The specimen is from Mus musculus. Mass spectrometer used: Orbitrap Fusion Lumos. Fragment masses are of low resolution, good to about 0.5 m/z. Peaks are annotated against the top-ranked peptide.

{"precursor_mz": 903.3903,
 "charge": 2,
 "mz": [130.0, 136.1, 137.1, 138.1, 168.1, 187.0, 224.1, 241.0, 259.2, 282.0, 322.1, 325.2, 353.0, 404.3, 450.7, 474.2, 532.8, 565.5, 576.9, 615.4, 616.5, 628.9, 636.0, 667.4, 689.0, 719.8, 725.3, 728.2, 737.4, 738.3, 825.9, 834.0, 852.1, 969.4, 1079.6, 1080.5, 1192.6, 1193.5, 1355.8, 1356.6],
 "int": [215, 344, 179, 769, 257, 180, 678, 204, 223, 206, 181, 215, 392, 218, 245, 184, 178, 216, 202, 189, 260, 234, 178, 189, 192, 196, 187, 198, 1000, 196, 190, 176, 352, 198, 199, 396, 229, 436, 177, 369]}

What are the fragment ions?
y7 = 737.4, b3-H3PO4 = 224.1, b4-H3PO4 = 353.0, y8 = 852.1, Y immonium = 136.1, y11 = 1192.6, y2-NH3 = 259.2, y4 = 404.3, y10 = 1079.6, y7 13C = 738.3, y9-H2O²⁺ = 474.2, b3 = 322.1, y12 = 1355.8

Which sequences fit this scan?
* S[Phospho]PGEYINIDFGEAGTR, probability 99%

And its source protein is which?
Insulin receptor substrate 2 (Irs2, P81122), residues 907 to 922.

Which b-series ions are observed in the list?
b3.

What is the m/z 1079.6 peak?
The ion observed at m/z 1079.6 is y10. It represents the last 10 residues (NIDFGEAGTR), charge 1+.